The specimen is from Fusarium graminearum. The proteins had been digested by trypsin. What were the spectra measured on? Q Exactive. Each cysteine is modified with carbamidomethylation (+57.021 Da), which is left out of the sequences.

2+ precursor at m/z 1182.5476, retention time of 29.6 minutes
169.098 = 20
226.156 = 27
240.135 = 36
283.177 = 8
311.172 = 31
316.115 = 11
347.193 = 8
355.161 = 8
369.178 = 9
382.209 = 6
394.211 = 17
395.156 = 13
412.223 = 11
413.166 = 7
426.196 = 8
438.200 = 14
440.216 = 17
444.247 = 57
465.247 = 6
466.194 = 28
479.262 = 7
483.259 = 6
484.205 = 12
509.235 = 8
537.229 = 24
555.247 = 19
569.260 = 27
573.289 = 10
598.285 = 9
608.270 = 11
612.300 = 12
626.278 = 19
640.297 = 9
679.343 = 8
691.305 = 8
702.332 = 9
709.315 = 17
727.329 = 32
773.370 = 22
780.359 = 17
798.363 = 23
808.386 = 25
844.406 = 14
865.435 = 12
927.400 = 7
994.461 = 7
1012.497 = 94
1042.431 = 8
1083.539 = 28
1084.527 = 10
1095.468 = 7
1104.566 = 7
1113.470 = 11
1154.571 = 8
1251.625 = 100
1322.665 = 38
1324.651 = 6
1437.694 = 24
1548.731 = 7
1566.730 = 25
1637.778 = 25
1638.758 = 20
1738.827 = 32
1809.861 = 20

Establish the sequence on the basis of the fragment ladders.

The precursor sits at m/z 1182.5476 with charge 2+, so the neutral mass is 2363.081 Da.

From a start of water plus a proton (19.018), the y ions read from the C-terminal end:
y(n) 347.193: +328.175 = an unread stretch
y(n) 444.247: +97.054 = P
y(n) 573.289: +129.042 = E
y(n) 702.332: +129.043 = E
y(n) 773.370: +71.038 = A
y(n) 844.406: +71.036 = A
y(n) 1012.497: +168.091 = a mass that would fit A + P
y(n) 1083.539: +71.042 = A
y(n) 1154.571: +71.032 = A
y(n) 1251.625: +97.054 = P
y(n) 1322.665: +71.040 = A
y(n) 1437.694: +115.029 = D
y(n) 1566.730: +129.036 = E
y(n) 1637.778: +71.048 = A
y(n) 1738.827: +101.049 = T
y(n) 1809.861: +71.034 = A
Between the last y ion and the whole peptide (MH+): 554.23 = an unread stretch

b series, read from the N-terminus, beginning at a proton (1.007):
b(n) 316.115: +315.108 = a mass that would fit E + W
b(n) 413.166: +97.051 = P
b(n) 484.205: +71.039 = A
b(n) 555.247: +71.042 = A
b(n) 626.278: +71.031 = A
b(n) 727.329: +101.051 = T
b(n) 798.363: +71.034 = A
b(n) 927.400: +129.037 = E
b(n) 1042.431: +115.031 = D
b(n) 1113.470: +71.039 = A

Combined: [315.108]PAAATAEDAPAA[168.091]AAEEP[328.175]. These steps give only the mass of each gap.

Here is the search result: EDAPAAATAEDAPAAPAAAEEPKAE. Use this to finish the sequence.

EDA weighs 315.107, for the gap of 315.108.
PA weighs 168.090, for the gap of 168.091.
KAE weighs 328.175, for the gap of 328.175.
Whole peptide: calculated 2363.076 Da, measured 2363.081.

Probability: 99%
What each peak is: 169.098 is internal AP, 226.156 is internal PK, 240.135 is internal APA, 311.172 is internal APAA, 316.115 is b3, 347.193 is y3, 355.161 is internal DAPA, 395.156 is b4-H2O, 412.223 is internal PAAAT, 413.166 is b4, 440.216 is internal PAAAE, 444.247 is y4, 466.194 is b5-H2O, 479.262 is internal PAAPAA, 483.259 is internal PAAATA, 484.205 is b5, 537.229 is b6-H2O, 555.247 is b6, 569.260 is internal PAAAEE, 573.289 is y5, 598.285 is a7, 608.270 is b7-H2O, 626.278 is b7, 702.332 is y6, 709.315 is b8-H2O, 727.329 is b8, 773.370 is y7, 780.359 is b9-H2O, 798.363 is b9, 844.406 is y8, 927.400 is b10, 1012.497 is y10, 1042.431 is b11, 1083.539 is y11, 1095.468 is b12-H2O, 1113.470 is b12, 1154.571 is y12, 1251.625 is y13, 1322.665 is y14, 1437.694 is y15, 1548.731 is y16-H2O, 1566.730 is y16, 1637.778 is y17, 1738.827 is y18, 1809.861 is y19